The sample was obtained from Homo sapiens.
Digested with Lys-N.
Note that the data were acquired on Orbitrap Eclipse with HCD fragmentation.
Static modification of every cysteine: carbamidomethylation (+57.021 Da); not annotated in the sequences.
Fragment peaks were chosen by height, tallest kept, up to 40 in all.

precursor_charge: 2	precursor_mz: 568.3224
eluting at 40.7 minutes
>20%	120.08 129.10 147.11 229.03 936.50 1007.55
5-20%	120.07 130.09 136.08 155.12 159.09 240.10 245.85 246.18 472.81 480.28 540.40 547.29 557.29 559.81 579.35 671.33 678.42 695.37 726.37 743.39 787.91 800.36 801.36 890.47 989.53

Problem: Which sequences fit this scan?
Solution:
1. KAEEVVSFVK	98%

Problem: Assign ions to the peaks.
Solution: Imm-F (120.08) | y1-H2O (129.10) | y1-NH3 (130.09) | y1 (147.11) | y2 (246.18) | y4 (480.28) | b5 (557.29) | precursor-NH3 2+ (559.81) | y5 (579.35) | y6 (678.42) | b7-NH3 (726.37) | b8 (890.47) | y8 (936.50) | b9 (989.53) | y9 (1007.55)

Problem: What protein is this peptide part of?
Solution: FUN14 domain-containing protein 2 (FUNDC2, Q9BWH2), residues 161 to 170.

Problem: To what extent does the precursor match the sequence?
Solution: By calculation the m/z is 568.3215, which means an error of +1.6 ppm.